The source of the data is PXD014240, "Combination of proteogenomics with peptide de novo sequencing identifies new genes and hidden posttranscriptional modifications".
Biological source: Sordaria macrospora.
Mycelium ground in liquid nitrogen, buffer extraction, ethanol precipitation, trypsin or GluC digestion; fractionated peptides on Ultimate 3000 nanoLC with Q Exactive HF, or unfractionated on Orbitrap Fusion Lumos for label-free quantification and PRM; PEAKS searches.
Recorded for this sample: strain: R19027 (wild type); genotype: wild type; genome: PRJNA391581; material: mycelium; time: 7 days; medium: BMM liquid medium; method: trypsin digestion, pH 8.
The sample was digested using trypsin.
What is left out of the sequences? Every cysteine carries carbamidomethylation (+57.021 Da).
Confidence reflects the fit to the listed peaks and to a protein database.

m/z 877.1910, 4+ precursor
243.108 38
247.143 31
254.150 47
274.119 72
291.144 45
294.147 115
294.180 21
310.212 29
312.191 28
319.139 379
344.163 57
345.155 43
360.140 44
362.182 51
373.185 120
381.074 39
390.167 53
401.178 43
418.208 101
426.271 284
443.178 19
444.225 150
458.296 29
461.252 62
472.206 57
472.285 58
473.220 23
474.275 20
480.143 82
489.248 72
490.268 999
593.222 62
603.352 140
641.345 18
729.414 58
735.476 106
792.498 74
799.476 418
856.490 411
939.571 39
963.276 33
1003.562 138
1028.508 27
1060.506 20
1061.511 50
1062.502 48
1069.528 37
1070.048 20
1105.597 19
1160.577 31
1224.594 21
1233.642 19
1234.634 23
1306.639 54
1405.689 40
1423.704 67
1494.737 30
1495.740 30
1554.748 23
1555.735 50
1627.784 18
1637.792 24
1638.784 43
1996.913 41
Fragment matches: y(2) +M[Oxidation]K (294.147); y(4) +PV (490.268); y(5) +I (603.352); y(7) +PV (799.476); y(8) +G (856.490); y(9) +F (1003.562); y(11) +ET (1233.642); b(3) +GNF (319.139); b(4) +V (418.208); b(5) +A (489.248); y(4)-CH4SO (426.271); y(7)-CH4SO (735.476); y(8)-CH4SO (792.498); b(4)-NH3 (401.178); a(3) (291.144); a(5) (461.252); int FV (247.143); int GPV (254.150); int PTL-H2O (294.180); int PVI (310.212); int PTL (312.191); int PVM[Oxidation] (344.163); int TEE (360.140); int PTLLTD (641.345)
Top hit: GNFVAPTLLTDVNHTMTVMTEETFGPVIPVM[Oxidation]K
Probability: 0.90
Modified residues: oxidation on M31
Calculated monoisotopic mass: 3504.7343 Da
Precursor mass error: +0.2 ppm
Organism: Sordaria macrospora